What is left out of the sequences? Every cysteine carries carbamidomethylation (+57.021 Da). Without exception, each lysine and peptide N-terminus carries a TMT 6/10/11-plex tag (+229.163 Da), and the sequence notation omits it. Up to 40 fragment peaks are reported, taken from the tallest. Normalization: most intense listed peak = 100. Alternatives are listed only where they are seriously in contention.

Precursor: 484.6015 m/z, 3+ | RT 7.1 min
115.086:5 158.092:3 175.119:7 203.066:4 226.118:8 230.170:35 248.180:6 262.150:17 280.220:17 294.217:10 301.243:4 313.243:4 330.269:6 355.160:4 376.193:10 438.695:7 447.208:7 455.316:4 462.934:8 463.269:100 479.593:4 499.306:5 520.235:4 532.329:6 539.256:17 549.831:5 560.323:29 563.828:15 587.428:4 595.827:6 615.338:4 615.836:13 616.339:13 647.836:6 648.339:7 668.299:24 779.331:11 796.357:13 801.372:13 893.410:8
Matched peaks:
- y1 +R, 175.12
- y2 +S, 262.15
- y4 +EE, 520.24
- b1 +K, 587.43
- b1++, 294.22
- b6++, 595.83
- y1-NH3, 158.09
- y7-CH4SO, 801.37
- parent-CH4SO+++, 463.27
- cleaved tag, 230.17
Leading candidate: KPM[Oxidation]TEESR
Conf.: probable
Other contenders: none
PTMs: oxidation on M3 | Elemental formula: C55[13C]8H108N14[15N]2O20S | Calculated monoisotopic mass: 1450.7856 Da | Precursor mass error: -2.0 ppm | Share of listed intensity explained: 42% | Protein match: Uncharacterized protein (CTHT_0004500, G0RXW2) | Protein's organism: Chaetomium thermophilum | Residues whose order the peaks leave open: P2-T4

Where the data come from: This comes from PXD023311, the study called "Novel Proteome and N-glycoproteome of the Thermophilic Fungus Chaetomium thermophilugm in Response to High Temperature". The specimen is from Thermochaetoides thermophila. Recorded for this sample: strain: CGMCC 3.17990; material: mycelium; medium: CCM medium; time: 3 days growth; temperature: 30, 50 and 55 °C mixed in one TMT set; fraction: 1. Proteins were subjected to digestion with trypsin. MS2 spectra: HCD, acquired on Q Exactive Plus.